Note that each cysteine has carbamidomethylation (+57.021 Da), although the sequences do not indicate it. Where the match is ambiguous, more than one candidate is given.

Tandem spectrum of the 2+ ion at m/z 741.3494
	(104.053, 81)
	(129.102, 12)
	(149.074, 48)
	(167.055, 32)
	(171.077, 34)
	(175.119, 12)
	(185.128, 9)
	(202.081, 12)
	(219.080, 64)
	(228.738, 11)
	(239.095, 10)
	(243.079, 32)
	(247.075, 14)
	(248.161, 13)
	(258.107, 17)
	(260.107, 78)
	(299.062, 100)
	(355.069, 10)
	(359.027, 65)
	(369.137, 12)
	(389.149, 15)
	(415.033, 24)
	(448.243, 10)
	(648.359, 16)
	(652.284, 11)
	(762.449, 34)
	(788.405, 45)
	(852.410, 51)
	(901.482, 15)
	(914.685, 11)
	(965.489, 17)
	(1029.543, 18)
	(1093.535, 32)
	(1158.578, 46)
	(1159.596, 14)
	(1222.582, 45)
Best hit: MQEGALSLM[Oxidation]QMAR
Est. probability: 0.60
Next best: MQEGALSLMQM[Oxidation]AR, probability 0.40
Too few site-determining ions to place the modification firmly.
Ions assigned for the leading candidate: 104.053 M immonium, 175.119 y(1), 243.079 b(2)-NH3, 258.107 internal EGA, 260.107 b(2), 389.149 b(3), 652.284 y(5), 788.405 y(7)-CH4SO, 852.410 y(7), 965.489 y(8), 1093.535 y(10), 1222.582 y(11)

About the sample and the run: Organism of origin: Caulobacter vibrioides. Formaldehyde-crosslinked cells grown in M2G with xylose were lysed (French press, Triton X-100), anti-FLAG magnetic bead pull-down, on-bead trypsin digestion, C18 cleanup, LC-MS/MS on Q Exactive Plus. Recorded for this sample: strain: NA1000 derivative; material: cells; extract: anti-FLAG co-immunoprecipitation after formaldehyde crosslinking. Digestion: trypsin. Recorded with HCD fragmentation (instrument: Q Exactive Plus).